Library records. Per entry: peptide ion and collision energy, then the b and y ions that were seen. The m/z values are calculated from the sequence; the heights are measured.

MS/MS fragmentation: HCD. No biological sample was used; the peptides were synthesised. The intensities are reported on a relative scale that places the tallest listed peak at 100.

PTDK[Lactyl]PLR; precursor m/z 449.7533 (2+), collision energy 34
175.119 42 y1
199.108 12 b2
288.203 2 y2
293.190 1 y4++
306.155 1 b5++
314.135 6 b3
350.703 1 y5++
385.256 33 y3
401.227 1 y6++
514.251 2 b4
585.372 75 y4
611.304 2 b5
700.399 56 y5
801.446 100 y6

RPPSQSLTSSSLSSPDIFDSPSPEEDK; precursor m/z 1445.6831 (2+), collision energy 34
147.113 8 y1
262.140 10 y2
391.182 12 y3
438.246 12 b4
617.278 100 y5
704.310 18 y6
801.362 60 y7
888.395 75 y8
1128.564 10 b11
1241.648 13 b12
1263.574 12 y11
1328.680 19 b13
1415.713 22 b14
1627.792 26 b16

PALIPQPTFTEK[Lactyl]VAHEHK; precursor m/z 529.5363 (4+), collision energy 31
147.113 41 y1
169.097 44 b2
282.181 74 b3
284.172 33 y2
395.265 100 b4
413.214 10 y3
460.751 5 y7++
466.905 1 y11+++
492.318 22 b5
525.272 11 y8++
550.273 14 y4
575.796 8 y9++
620.377 13 b6
621.310 23 y5
649.330 10 y10++
673.362 1 y17+++
699.854 9 y11++
720.379 16 y6
748.381 60 y12++
783.432 1 b14++
812.410 2 y13++
920.495 12 y7
1049.537 8 y8
1150.585 12 y9
1195.636 1 b11
1297.654 5 y10
1398.701 2 y11
1495.754 1 y12

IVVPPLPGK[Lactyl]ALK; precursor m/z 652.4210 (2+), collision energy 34
147.113 5 y1
213.160 51 b2
260.197 2 y2
312.228 4 b3
331.234 1 y3
343.216 4 y6++
399.758 1 y7++
409.281 1 b4
448.284 10 y8++
496.811 100 y9++
531.350 1 y4
588.372 2 y5
685.424 50 y6
798.508 8 y7
895.561 41 y8
992.614 68 y9
1091.682 5 y10

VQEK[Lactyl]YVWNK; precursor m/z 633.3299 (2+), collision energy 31
147.113 59 y1
228.134 100 b2
261.156 64 y2
357.177 25 b3
447.235 94 y3
455.245 1 y6++
503.256 11 b7++
519.766 2 y7++
546.303 53 y4
557.293 10 b4
583.796 6 y8++
709.367 49 y5
720.356 10 b5
819.425 1 b6
909.483 20 y6
1038.526 79 y7
1166.584 7 y8